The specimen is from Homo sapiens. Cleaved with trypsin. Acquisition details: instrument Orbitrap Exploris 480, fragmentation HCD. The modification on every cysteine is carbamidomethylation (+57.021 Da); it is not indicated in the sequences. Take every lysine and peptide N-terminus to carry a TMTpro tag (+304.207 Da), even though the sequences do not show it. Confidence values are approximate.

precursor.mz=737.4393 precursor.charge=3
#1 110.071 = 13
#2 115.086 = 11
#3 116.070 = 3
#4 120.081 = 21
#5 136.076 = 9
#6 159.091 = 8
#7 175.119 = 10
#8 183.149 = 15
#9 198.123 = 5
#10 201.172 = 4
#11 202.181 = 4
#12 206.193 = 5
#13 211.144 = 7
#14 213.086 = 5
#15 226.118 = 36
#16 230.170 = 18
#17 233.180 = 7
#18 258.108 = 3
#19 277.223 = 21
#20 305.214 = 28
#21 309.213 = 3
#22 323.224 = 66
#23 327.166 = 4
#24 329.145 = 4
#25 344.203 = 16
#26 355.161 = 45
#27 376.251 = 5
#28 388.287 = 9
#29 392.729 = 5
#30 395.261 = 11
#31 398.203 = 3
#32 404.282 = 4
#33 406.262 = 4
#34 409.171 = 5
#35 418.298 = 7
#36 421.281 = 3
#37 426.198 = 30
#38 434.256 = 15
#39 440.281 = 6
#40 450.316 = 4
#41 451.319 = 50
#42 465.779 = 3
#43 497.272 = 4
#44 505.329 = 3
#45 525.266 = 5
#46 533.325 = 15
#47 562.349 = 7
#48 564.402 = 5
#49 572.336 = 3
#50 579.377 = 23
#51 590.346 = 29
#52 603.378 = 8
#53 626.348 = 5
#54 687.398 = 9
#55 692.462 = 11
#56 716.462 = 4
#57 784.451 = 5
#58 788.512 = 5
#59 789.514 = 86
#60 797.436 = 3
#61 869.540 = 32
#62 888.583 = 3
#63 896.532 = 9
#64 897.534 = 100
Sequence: EVGPPLPQEAVPLQK 99%
Elemental formula: C89[13C]14H170N20[15N]4O28; Theoretical neutral mass: 2209.2967 Da; Mass error: -0.3 ppm; Explained intensity: 64%; Backbone bonds with an ion: 11 of 14; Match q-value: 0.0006; From protein: Extracellular matrix protein 1 (ECM1, Q16610); Neutral mass: 2209.296 Da; Order taken from the database: P7-A10
Assigned peaks:
* 897.534 = b6+
* 789.514 = y4+
* 451.319 = y1+
* 355.161 = PQE internal
* 226.118 = PQ internal
* 869.540 = a6+
* 426.198 = PQEA internal
* 590.346 = b3+
* 305.214 = intact tag
* 579.377 = y2+
* 533.325 = b2+
* 434.256 = b1+
* 183.149 = PL-CO internal
* 692.462 = y3+
* 395.261 = y4++
* 687.398 = b4+
* 562.349 = a3+
* 211.144 = PL internal
* 198.123 = PQ-CO internal
* 784.451 = b5+
* 525.266 = PQEAV internal
* 406.262 = a1+
* 329.145 = QEA internal
* 258.108 = QE internal
* 505.329 = a2+
* 572.336 = b3-H2O+
* 888.583 = y5+